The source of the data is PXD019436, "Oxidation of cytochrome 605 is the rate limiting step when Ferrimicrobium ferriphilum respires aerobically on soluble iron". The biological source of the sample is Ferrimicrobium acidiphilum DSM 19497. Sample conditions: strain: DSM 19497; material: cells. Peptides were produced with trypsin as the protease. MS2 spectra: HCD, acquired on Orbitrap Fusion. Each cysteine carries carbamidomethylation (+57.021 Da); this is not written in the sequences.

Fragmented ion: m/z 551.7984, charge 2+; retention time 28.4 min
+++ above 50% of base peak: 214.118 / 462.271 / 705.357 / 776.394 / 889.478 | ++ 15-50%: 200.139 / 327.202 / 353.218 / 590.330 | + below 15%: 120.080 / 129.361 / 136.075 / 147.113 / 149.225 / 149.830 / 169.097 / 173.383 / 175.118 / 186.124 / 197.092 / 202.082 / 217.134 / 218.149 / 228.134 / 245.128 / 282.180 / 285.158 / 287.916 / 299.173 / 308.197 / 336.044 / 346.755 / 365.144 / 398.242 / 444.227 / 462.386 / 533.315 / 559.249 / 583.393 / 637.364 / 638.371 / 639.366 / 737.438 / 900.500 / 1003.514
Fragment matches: 147.11: y1 | 218.15: y2 | 462.27: y4 | 533.32: y5 | 590.33: y6 | 705.36: y7 | 776.39: y8 | 889.48: y9 | 1003.51: y10 | 214.12: b2 | 327.20: b3 | 398.24: b4 | 200.14: y2-H2O | 197.09: b2-NH3 | 186.12: a2 | 169.10: internal-AP | 217.13: internal-PF-CO | 228.13: internal-NL | 245.13: internal-PF | 299.17: internal-NLA | 120.08: imm F
Plausible peptides: {"VNLADGAPFAK": "99%"}
Theoretical neutral mass: 1101.5819 Da | Precursor mass error: +0.4 ppm | Matched intensity: 77% | Source protein: HTH-type transcriptional repressor YvoA (yvoA, A0A0D8FV31) | Protein positions: 86-96 | Neutral mass: 1101.582 Da | Residues whose order the peaks leave open: P8-F9